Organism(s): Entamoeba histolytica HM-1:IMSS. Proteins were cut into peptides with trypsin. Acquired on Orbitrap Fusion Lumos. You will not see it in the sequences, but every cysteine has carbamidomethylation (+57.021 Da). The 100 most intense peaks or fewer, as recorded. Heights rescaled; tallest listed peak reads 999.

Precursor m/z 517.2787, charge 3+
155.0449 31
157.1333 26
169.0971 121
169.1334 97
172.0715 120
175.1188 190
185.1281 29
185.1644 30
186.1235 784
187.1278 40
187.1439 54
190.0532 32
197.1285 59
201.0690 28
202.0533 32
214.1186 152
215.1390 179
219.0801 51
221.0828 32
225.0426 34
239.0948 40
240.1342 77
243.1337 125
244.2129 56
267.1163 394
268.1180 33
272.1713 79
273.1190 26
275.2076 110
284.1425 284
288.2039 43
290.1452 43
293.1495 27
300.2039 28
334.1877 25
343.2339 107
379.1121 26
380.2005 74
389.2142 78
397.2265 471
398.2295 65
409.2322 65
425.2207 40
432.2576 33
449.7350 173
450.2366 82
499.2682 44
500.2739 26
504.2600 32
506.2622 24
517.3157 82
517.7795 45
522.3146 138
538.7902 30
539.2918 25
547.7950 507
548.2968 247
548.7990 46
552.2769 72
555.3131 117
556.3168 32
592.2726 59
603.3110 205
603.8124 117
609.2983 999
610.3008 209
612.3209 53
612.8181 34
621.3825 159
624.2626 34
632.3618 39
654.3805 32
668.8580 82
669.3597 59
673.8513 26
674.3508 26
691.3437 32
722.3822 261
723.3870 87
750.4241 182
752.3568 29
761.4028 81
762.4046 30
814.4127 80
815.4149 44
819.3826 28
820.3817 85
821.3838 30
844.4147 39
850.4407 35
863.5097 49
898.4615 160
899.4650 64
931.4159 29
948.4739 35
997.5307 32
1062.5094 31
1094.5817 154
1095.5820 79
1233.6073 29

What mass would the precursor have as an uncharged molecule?
The neutral mass is 1548.814 Da, from (m/z − 1.00728) × 3.

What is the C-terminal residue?
The residue is lysine (K).

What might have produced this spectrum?
* NVLEPVHEEVEKK 99%

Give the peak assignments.
186.1235 [a2], 547.7950 [y9++], 548.2968 [y9++ 13C], 603.3110 [y10-H2O++], 449.7350 [y7++], 898.4615 [y7], 1094.5817 [y9], 214.1186 [b2], 603.8124 [y10-H2O++ 13C], 275.2076 [y2], 450.2366 [y7++ 13C], 668.8580 [y11++], 761.4028 [y6], 1095.5820 [y9 13C], 899.4650 [y7 13C], 669.3597 [y11++ 13C], 592.2726 [PVHEE internal], 612.3209 [y10++], 548.7990 [y9++ 13C2], 499.2682 [y8++], 187.1278 [a2 13C], 632.3618 [y5], 612.8181 [y10++ 13C], 997.5307 [y8], 691.3437 [PVHEEV internal], 762.4046 [y6 13C], 538.7902 [y9-H2O++], 539.2918 [y9-H2O++ 13C], 334.1877 [PVH internal]
Likely also present: GNLEVIHPR (2+), giving 172.0715 [b2], 175.1188 [y1], 272.1713 [y2], 409.2322 [y3], 522.3146 [y4], 621.3825 [y5], 750.4241 [y6], 863.5097 [y7]